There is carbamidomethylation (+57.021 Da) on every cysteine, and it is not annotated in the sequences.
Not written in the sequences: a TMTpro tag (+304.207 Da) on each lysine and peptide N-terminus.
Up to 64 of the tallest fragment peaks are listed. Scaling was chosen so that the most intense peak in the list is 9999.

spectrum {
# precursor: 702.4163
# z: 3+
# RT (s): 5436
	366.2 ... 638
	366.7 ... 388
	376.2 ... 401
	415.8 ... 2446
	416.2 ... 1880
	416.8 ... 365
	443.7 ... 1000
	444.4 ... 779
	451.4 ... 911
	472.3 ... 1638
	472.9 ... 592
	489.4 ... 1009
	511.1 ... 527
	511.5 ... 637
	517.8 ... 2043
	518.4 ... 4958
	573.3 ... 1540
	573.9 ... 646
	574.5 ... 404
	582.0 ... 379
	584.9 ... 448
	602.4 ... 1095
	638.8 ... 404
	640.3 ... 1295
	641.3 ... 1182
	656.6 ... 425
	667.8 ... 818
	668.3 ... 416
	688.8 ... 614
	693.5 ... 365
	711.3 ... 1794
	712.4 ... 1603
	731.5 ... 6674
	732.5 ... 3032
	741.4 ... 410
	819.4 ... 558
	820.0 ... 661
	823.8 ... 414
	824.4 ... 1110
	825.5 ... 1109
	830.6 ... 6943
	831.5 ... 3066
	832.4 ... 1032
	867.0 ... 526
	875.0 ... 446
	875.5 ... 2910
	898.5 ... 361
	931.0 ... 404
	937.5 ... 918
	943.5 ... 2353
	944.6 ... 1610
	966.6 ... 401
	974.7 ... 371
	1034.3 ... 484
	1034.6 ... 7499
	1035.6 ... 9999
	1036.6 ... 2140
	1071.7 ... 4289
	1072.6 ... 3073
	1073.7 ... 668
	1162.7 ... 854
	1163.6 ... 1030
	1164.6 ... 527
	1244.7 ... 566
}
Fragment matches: y4 (511.1), y5 (640.3), y6 (711.3), y7 (824.4), y8 (937.5), y9 (1034.6), y9++ (517.8), y10 (1162.7), y10++ (582.0), b1 (376.2), b2 (489.4), b3 (602.4), b4 (731.5), b5 (830.6), b5++ (415.8), b6 (943.5), b7 (1071.7), b8++ (584.9), b6++ or b2-NH3 (472.3), y10-NH3++ or y10-H2O++ (573.3), b4 13C (732.5), b5 13C (831.5), b6 13C (944.6), b7 13C (1072.6)
Candidate: ALIEVLQPLIAEHQAR, 0.99
Mods: only the fixed ones; Error: -2.8 ppm; Matched intensity: 56%; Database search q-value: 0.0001; Protein match: Tryptophan--tRNA ligase, cytoplasmic (WARS1, P23381); Location: 433-448; Measured neutral mass: 2104.227 Da

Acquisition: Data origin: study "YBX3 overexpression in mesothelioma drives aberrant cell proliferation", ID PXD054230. Source species: Homo sapiens. Sample conditions: material: cultured cells; mixed conditions: mesothelioma patient-derived cell lines 7T, 8T, 13T and healthy primary control cells. Proteins were subjected to digestion with trypsin. Run on Orbitrap Fusion Lumos, fragmented with CID. The fragment scans are low resolution (about ±0.5 m/z).